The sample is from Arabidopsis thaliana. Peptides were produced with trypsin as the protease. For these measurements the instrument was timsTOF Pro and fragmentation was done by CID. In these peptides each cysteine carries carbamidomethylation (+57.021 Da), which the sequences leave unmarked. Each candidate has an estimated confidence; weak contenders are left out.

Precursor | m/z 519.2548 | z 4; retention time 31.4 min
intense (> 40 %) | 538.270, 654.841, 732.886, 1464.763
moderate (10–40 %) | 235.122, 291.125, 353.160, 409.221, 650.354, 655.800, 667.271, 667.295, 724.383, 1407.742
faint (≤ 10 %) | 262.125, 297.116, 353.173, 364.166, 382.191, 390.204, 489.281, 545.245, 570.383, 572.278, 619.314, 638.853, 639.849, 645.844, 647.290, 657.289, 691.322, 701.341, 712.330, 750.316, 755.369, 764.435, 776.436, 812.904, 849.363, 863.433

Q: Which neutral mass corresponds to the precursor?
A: 2072.990 Da, obtained as 4 × (m/z − 1.00728).

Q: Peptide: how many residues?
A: Residues: 18.

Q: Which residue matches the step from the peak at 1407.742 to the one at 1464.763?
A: Delta = 57.021; match: glycine (G) (residue mass 57.021).

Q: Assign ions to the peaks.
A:
297.116 b5-NH3^2
353.160 b3
409.221 y3
538.270 y4
619.314 y10^2
645.844 y11-H2O^2
654.841 y11^2
655.800 b12^2
667.271 b6
712.330 b13^2
732.886 y13^2
764.435 y6
812.904 y14^2
1407.742 y12
1464.763 y13

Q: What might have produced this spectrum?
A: HTNPCGVASRDDILEAYR - 90%

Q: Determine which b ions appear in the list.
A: b3, b6, b12 and b13.